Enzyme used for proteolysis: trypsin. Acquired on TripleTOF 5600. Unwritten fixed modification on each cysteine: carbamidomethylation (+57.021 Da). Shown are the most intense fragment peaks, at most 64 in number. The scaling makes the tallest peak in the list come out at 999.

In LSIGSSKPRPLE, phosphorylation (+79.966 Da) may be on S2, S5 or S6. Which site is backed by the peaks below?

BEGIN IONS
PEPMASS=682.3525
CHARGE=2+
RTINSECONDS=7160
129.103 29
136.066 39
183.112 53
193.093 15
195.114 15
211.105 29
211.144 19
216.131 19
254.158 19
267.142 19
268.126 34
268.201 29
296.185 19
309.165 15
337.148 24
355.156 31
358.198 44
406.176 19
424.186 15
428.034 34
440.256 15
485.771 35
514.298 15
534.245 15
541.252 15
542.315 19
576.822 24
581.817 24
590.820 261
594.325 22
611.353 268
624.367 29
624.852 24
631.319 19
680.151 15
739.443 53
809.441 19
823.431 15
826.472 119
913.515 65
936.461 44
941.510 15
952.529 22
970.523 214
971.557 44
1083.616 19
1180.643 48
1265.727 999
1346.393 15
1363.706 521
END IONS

The modification is assigned to S2: LS(ph)IGSSKPRPLE. y9^2 at 485.771, y8 at 913.515 and y9 at 970.523 can be matched with the modification on S2, but not with it on S5. y7 at 826.472, y8 at 913.515 and y9 at 970.523: consistent with S2, not with S6.

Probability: 99%
Fragment annotation:
| m/z | ion |
|---|---|
| 183.112 | b2-98 |
| 358.198 | y3 |
| 440.256 | b5-98 |
| 485.771 | y9^2 |
| 514.298 | y4 |
| 542.315 | y10^2 |
| 576.822 | y11-98^2 |
| 594.325 | y5-17 |
| 611.353 | y5 |
| 739.443 | y6 |
| 809.441 | y7-17 |
| 826.472 | y7 |
| 913.515 | y8 |
| 952.529 | y9-18 |
| 970.523 | y9 |
| 1083.616 | y10 |
| 1363.706 | parent |